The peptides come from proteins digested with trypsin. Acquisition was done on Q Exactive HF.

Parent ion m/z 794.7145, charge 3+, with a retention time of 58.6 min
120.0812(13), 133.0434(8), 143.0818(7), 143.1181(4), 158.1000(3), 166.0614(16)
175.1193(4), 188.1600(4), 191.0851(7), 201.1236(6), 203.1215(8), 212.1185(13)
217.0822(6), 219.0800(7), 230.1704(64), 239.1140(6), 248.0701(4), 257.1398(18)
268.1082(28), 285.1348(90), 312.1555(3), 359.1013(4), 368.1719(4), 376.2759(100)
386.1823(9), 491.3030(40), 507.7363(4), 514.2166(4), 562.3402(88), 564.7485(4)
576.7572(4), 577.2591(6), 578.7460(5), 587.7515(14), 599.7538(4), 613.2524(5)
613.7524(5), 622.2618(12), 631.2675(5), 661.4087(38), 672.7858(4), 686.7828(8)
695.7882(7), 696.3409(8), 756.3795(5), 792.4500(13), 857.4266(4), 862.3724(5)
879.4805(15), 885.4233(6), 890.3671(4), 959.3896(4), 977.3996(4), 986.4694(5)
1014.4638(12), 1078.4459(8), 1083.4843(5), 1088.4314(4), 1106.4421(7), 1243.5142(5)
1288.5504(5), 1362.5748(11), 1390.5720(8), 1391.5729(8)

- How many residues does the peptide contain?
  Residue count: 18.

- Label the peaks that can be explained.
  {"y1": 376.28, "y2": 491.30, "y3": 562.34, "y4": 661.41, "y5": 792.45, "y6": 879.48, "b2": 285.13, "b3": 386.18, "b6": 756.38, "b7": 885.42, "b8": 1014.46, "b8^2+": 507.74, "b9^2+": 587.75, "b10^2+": 631.27, "b11": 1390.57, "b11^2+": 695.79, "b3-18": 368.17, "b9-18^2+": 578.75, "b10-18": 1243.51, "b10-18^2+": 622.26, "b11-18^2+": 686.78, "a2": 257.14, "a7": 857.43, "a8": 986.47, "a11": 1362.57, "int SM-28": 191.09, "int TV": 201.12, "int SE": 217.08, "int SM": 219.08, "int HT": 239.11, "int C[+57.0215]S": 248.07, "imm(F)": 120.08, "imm(C(cam))": 133.04, "cleaved tag": 230.17, "b11 M+1": 1391.57}

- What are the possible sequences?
  FHTVRDEEC[+57.0215]SELSMVADK[+229.1629] (confidence 0.99)

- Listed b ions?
  b2, b3, b6, b7, b8, b9, b10 and b11.

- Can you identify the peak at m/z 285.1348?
  What appears at m/z 285.1348 is b2, namely the first 2 residues (FH), charge 1+.

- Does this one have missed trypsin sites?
  1, namely after R5.

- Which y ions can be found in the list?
  y1, y2, y3, y4, y5 and y6.